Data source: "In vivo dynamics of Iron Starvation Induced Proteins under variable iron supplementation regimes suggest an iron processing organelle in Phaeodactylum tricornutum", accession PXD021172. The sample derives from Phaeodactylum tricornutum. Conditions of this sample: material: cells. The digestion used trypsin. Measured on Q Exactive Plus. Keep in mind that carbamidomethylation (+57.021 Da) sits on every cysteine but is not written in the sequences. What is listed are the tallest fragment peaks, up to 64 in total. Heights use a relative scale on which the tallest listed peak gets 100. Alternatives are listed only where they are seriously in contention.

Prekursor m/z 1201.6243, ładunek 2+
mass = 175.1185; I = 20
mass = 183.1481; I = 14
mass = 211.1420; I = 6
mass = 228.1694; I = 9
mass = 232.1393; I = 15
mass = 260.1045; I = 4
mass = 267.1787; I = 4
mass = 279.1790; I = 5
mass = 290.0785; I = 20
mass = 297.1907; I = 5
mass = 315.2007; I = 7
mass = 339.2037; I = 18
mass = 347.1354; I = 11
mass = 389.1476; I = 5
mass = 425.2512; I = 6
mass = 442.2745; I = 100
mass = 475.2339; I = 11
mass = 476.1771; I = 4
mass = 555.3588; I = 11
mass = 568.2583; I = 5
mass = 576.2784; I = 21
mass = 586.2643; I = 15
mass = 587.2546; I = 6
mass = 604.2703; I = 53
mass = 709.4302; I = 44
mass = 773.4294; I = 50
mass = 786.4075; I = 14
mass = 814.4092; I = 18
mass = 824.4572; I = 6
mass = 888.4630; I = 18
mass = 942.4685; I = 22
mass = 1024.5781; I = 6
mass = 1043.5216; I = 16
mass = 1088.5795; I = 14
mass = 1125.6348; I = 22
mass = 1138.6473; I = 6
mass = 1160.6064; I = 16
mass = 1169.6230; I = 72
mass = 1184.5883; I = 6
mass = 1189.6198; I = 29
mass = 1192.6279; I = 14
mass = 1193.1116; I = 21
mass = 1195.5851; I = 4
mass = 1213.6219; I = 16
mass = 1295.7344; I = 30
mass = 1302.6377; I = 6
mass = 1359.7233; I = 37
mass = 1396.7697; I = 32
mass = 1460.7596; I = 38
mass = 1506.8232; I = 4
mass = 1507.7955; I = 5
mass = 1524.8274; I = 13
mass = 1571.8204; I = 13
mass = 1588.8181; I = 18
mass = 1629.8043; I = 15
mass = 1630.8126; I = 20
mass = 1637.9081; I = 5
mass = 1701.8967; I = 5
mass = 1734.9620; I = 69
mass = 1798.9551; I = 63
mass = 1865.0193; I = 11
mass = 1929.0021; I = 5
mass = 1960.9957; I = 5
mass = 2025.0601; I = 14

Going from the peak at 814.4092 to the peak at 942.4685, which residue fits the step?
A residue mass of 128.0586, that of glutamine (Q), matches the observed gap of 128.0593.

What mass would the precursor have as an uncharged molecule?
Multiplying (m/z − 1.00728) by 2 gives a neutral mass of 2401.234 Da.

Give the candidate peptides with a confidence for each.
KSVCEPLQTGITSIDAM(ox)IPIGR
Confidence in the match: 99%

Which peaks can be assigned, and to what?
y1	175.1185
y2	232.1393
y4	442.2745
y5	555.3588
y7	773.4294
y8	888.4630
y10	1088.5795
y11	1189.6198
y13	1359.7233
y14	1460.7596
y15	1588.8181
y16	1701.8967
y17	1798.9551
b3	315.2007
b4	475.2339
b5	604.2703
b7	814.4092
b8	942.4685
b9	1043.5216
b11	1213.6219
b15	1629.8043
y4-NH3	425.2512
y7-CH4SO	709.4302
y8-CH4SO	824.4572
y10-CH4SO	1024.5781
y13-CH4SO	1295.7344
y14-CH4SO	1396.7697
y15-CH4SO	1524.8274
y15-NH3	1571.8204
y15-NH3++	786.4075
y16-CH4SO	1637.9081
y17-CH4SO	1734.9620
b3-H2O	297.1907
b5-H2O	586.2643
b5-NH3	587.2546
a5	576.2784
parent-CH4SO++	1169.6230
parent-H2O++	1192.6279
parent-NH3++	1193.1116
int PL-CO	183.1481
int PL	211.1420
int VC	260.1045
int CE	290.0785
int PLQ	339.2037
int SVC	347.1354
int VCE	389.1476
int SVCE	476.1771
b15 13C	1630.8126

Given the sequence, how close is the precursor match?
Against the calculated m/z of 1201.6245, the error is -0.2 ppm.